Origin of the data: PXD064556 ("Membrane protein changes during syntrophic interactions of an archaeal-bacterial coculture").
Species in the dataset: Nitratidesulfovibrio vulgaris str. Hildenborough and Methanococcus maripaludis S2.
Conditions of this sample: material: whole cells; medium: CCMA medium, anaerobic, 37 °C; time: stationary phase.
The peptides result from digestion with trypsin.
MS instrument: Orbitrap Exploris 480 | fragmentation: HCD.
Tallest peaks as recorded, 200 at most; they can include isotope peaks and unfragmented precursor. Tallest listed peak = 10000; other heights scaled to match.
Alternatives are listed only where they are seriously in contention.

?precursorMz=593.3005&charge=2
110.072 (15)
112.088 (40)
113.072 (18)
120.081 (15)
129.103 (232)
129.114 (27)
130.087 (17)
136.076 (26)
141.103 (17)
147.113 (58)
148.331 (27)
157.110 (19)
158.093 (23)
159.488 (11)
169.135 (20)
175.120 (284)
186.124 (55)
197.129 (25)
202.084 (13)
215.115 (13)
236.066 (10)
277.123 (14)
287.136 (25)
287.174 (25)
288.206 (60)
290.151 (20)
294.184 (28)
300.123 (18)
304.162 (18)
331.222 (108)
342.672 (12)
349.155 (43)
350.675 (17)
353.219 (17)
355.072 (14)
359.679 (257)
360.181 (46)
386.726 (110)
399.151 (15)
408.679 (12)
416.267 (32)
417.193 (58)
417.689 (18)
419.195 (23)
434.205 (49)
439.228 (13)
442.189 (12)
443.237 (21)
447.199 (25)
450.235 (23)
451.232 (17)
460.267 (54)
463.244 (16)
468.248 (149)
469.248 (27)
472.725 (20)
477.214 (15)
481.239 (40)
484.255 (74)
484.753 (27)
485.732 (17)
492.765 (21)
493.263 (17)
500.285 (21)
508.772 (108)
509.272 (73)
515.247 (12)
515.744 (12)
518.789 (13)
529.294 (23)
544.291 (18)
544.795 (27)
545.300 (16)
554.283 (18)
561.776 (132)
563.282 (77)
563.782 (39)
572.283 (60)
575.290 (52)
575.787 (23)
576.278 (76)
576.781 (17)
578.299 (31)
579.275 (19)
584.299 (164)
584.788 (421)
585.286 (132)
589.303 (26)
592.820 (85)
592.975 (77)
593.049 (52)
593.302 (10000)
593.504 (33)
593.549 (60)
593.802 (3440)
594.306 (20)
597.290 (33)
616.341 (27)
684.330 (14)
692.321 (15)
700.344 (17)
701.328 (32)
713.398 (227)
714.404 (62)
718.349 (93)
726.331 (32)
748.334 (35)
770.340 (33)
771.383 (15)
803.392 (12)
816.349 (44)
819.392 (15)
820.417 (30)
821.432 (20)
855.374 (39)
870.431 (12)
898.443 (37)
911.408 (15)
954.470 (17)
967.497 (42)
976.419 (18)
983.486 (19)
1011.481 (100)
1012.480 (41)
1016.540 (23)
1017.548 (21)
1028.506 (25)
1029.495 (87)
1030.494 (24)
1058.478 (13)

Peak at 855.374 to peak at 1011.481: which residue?
The separation is 156.107, consistent with arginine (R) at residue mass 156.101.

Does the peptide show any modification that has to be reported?
Yes - cyclisation to pyroglutamate on the N-terminus.

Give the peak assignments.
  175.120 y1 +R
  331.222 y2 +R
  460.267 y3 +E
  589.303 y4 +E
  718.349 y5 +E
  359.679 y5^2
  417.193 y6^2 +D
  481.239 y7^2 +K
  353.219 b3 +(pyro)-QLK
  468.248 b4 +D
  597.290 b5 +E
  726.331 b6 +E
  855.374 b7 +E
  1011.481 b8 +R
  157.110 y1-18
  158.093 y1-17
  443.237 y3-17
  572.283 y4-17
  700.344 y5-18
  701.328 y5-17
  350.675 y5-18^2
  816.349 y6-17
  408.679 y6-17^2
  472.725 y7-17^2
  450.235 b4-18
  579.275 b5-18
  197.129 a2
  983.486 a8
  584.299 parent-18^2
  584.788 parent-17^2
  593.302 parent^2
  112.088 imm(R-17)
  129.114 imm(R)
  360.181 y5^2 isotope
  469.248 b4 isotope
  585.286 parent-17^2 isotope
  593.802 parent^2 isotope
  594.306 parent^2 2nd isotope
  1012.480 b8 isotope

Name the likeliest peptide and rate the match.
1. (pyro)-QLKDEEERR [99%]

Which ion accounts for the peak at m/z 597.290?
The peak at m/z 597.290 comes from b5, that is, the first 5 residues (QLKDE), charge 1+.

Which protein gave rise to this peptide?
Small ribosomal subunit protein bS1 (rpsA, Q726F8, Nitratidesulfovibrio vulgaris), residues 537 to 545.